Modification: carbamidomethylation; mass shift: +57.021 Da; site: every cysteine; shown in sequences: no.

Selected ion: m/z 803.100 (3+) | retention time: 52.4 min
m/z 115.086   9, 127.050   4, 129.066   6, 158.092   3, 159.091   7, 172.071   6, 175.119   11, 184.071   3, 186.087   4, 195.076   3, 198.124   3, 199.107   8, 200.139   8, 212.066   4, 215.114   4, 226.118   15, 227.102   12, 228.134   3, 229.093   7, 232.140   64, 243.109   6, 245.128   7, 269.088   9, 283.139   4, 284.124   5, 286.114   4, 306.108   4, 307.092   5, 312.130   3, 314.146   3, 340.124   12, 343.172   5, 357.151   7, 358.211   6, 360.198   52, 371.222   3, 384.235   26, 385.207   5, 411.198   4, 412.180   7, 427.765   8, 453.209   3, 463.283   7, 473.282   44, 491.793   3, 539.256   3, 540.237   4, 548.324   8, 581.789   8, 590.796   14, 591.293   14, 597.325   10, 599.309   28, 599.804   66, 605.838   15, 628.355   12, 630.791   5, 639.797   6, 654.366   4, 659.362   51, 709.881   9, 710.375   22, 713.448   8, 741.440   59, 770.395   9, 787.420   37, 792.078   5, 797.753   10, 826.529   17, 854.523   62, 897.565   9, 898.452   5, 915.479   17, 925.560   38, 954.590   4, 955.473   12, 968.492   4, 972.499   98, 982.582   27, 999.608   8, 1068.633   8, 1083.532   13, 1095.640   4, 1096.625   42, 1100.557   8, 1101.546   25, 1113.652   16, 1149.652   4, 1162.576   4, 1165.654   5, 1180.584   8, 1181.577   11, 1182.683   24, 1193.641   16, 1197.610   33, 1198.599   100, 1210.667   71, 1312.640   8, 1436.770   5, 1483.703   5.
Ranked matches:
1. NLRPFLLAGNNPQGQQWLQGR: 0.50
2. NLRPFLIAGNNPQGQQWLQGR: 0.50
I/L variants: identical fragment masses.
Interpreted peaks under the best match: 972.50 is y8+, 1210.67 is b11+, 232.14 is y2+, 854.52 is b7+, 741.44 is b6+, 360.20 is y3+, 659.36 is y5+, 473.28 is y4+, 1096.63 is b10+, 925.56 is b8+, 787.42 is y6+, 1197.61 is y10+, 599.31 is y10++, 982.58 is b9+, 384.24 is b3+, 915.48 is y7+, 826.53 is a7+, 1193.64 is b11-NH3+, 605.84 is b11++, 226.12 is int PQ, 591.29 is y10-NH3++ 13C, 590.80 is y10-NH3++, 1083.53 is y9-NH3+, 955.47 is y8-NH3+, 628.36 is b5+, 175.12 is y1+, 1181.58 is y10-NH3+ 13C, 597.33 is b11-NH3++, 897.57 is a8+, 709.88 is b13-NH3++, 770.40 is y6-NH3+, 1180.58 is y10-NH3+, 427.77 is b7++, 713.45 is a6+, 200.14 is a2+, 1068.63 is a10+, 1100.56 is y9+, 463.28 is b8++, 245.13 is int PF, 229.09 is int NN, 357.15 is int AGNN, 159.09 is Imm-W, 358.21 is int PFL, 129.07 is int AG, 243.11 is int AGN, 172.07 is int GN, 898.45 is y7-NH3+, 343.17 is y3-NH3+, 215.11 is y2-NH3+, 286.11 is int GNN, 654.37 is b12++, 186.09 is int QG, 411.20 is int PQGQ, 954.59 is a9+, 283.14 is int PQG, 371.22 is b6++, 491.79 is b9++, 314.15 is int QGQ, 158.09 is y1-NH3+, 198.12 is int PQ-CO, 539.26 is int PQGQQ, 228.13 is b2+

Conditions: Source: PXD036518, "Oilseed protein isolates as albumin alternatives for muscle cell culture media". Sample conditions: organism: Brassica napus; material: rapeseed protein isolate; extract: alkaline extraction, acid precipitation, soluble at pH 7.2, ultrafiltration 3 kDa. Proteins were proteolysed with trypsin. The instrument was Orbitrap Exploris 480, and the fragmentation method was HCD.